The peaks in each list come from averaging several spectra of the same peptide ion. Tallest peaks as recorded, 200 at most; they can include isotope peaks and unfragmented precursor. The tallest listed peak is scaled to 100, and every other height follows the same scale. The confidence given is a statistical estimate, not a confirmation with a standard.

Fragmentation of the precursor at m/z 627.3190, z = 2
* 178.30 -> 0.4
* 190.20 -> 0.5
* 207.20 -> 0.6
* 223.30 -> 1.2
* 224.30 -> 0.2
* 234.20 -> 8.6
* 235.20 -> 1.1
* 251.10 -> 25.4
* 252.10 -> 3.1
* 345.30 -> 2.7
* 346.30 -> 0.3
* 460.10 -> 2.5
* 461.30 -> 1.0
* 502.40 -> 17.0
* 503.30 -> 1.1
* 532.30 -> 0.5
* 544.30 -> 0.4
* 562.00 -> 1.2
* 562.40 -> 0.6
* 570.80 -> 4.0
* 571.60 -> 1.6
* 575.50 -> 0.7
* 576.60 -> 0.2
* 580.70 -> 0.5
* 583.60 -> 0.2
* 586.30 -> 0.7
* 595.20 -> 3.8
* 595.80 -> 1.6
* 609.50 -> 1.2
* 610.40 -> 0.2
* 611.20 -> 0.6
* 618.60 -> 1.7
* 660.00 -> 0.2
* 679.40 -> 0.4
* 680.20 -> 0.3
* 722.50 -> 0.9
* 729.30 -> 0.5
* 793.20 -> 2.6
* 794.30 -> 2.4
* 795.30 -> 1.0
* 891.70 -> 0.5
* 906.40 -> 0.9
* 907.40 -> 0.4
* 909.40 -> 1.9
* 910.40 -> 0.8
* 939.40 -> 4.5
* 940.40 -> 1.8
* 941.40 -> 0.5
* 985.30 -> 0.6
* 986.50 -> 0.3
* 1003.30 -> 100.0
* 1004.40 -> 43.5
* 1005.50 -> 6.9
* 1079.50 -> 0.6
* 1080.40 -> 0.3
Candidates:
1. IHPIAM(+15.99)DDGLR (very high)
PTMs: oxidation on M6; Molecular formula: C53H88N16O17S; Theoretical neutral mass: 1252.6234 Da; Explained intensity: 80%; Bonds covered: 5 of 10; Order taken from the database: P3-I4, A5-D7, G9-R11
Fragment ions: 345.30 -> y3 | 460.10 -> y4 | 793.20 -> y7 | 1003.30 -> y9 | 502.40 -> y9 2+ | 570.80 -> y10 2+ | 251.10 -> b2 | 234.20 -> b2-NH3 | 1004.40 -> y9 M+1

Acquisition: The sample derives from Escherichia coli. The fragments were produced by CID. Low-resolution MS/MS; allow 0.5 m/z on fragment masses.